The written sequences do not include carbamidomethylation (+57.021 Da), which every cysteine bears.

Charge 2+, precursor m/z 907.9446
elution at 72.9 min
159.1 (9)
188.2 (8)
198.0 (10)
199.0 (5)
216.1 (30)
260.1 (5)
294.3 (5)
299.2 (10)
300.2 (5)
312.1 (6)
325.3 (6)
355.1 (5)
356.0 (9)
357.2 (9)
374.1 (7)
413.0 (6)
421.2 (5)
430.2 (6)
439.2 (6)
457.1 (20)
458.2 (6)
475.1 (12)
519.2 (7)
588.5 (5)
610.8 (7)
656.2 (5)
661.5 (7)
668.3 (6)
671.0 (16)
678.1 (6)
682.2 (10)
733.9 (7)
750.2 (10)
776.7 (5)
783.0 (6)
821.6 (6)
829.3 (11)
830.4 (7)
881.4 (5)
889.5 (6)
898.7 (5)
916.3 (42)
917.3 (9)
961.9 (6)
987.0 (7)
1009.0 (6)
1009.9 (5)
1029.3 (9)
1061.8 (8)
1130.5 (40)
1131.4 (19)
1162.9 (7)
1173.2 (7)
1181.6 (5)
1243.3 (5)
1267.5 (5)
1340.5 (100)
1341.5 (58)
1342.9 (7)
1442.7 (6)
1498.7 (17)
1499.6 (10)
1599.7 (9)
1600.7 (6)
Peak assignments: y4 at 519.2, y5 +Y at 682.2, y6 +F at 829.3, y7 +S at 916.3, y8 +I at 1029.3, y9 +T at 1130.5, y11 +PI at 1340.5, y11(2+) at 671.0, y13 +GT at 1498.7, y13(2+) at 750.2, y14 +T at 1599.7, b2 +NT at 216.1, b5 +TGT at 475.1, b2-18 at 198.0, b3-18 at 299.2, b4-18 at 356.0, b5-18 at 457.1, b7-17 at 668.3, b9-18 at 881.4, a2 at 188.2, y6 M+1 at 830.4, y7 M+1 at 917.3, y9 M+1 at 1131.4, y11 M+1 at 1341.5, y13 M+1 at 1499.6, y14 M+1 at 1600.7
First choice: NTTGTPITISFYQEDK (very strong, 99%)
Modified residues: none; Explained intensity: 68%; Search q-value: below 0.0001; Source protein: Uncharacterized protein (HMPREF0389_01147, D6GSR0); Location: 91-106; Protein's organism: Filifactor alocis; Residues whose order the peaks leave open: N1-T2, G4-T5, P6-I7, Q13-K16

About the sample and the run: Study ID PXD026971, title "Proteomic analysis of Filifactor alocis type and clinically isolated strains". Material from Filifactor alocis was analysed. The sample: material: cells; medium: fastidious anaerobe agar; time: 3 days; extract: tryptic digest (PreOmics iST). The proteins were cleaved with trypsin. Fragmentation was carried out by HCD, with Orbitrap Fusion as the instrument. Fragments were measured at unit resolution, so match them within 0.5 m/z.